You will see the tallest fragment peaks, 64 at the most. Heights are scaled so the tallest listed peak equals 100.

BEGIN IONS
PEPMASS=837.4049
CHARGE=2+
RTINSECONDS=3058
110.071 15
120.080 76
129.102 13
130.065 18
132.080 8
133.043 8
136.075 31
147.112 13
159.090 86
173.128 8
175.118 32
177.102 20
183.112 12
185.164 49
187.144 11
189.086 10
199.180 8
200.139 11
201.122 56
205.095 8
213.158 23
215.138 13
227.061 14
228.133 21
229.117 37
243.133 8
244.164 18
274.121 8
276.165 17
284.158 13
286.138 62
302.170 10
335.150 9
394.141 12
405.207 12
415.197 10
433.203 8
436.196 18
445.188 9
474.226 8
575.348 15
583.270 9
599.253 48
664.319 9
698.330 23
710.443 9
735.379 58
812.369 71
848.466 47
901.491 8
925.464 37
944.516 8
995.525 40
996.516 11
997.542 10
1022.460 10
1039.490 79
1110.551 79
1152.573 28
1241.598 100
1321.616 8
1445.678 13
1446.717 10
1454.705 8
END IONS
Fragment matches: 1241.598 y10 | 1110.551 y9 | 120.080 Imm-F | 286.138 b3 | 735.379 y6 | 201.122 a2 | 848.466 y7 | 995.525 y8 | 229.117 b2 | 175.118 y1 | 177.102 internal-GF-CO | 276.165 y2 | 575.348 y5 | 1445.678 y12 | 394.141 internal-FMD | 415.197 b4-H2O | 133.043 Imm-C(cam) | 274.121 internal-IC(cam) | 433.203 b4 | 205.095 internal-GF
Shortlist: {"DLGFMDFIC(cam)SLVTR": "99%"}
Modified residues: carbamidomethylation on C9
Elemental formula: C74H116N18O22S2
Theoretical neutral mass: 1672.7953 Da
Bonds covered: 10 of 13
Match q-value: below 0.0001
Source protein: HEAT repeat-containing protein 1 (Heatr1, G3X9B1)
Protein positions: 185-198
Taxon: Mus musculus
Stretches of unproven order: D1-L2, S10-V12
Likely co-fragmented peptide: VISTLTISEIDWLNLNVYTC(cam)R [z=3] - 213.158 b2 | 335.150 y2 | 436.196 y3 | 698.330 y5 | 812.369 y6 | 1039.490 y8 | 1152.573 y9

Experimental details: Organism of origin: Mus musculus. Digested with trypsin. Analysis was carried out on Orbitrap Exploris 480.